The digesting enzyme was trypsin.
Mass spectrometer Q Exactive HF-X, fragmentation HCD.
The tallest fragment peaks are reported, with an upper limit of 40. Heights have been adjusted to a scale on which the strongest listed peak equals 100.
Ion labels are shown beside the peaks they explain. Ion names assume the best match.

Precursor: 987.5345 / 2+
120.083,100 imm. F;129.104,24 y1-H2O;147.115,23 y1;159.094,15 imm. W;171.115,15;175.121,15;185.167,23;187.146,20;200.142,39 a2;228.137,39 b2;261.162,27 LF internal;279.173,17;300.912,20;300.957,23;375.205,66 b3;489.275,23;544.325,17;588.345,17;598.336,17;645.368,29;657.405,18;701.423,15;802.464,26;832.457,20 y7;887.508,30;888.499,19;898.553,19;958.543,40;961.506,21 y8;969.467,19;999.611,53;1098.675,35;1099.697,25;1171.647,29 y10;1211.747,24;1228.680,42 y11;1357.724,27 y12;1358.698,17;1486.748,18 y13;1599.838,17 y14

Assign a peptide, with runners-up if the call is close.
NLFLEEGPIEGSWIELK (90%)

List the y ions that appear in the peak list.
y1, y7, y8, y10, y11, y12, y13 and y14.

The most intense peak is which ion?
m/z 120.083: imm. F, the immonium ion of phenylalanine.

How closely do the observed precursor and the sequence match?
That is an error of +20.2 ppm, since the calculated m/z is 987.5146.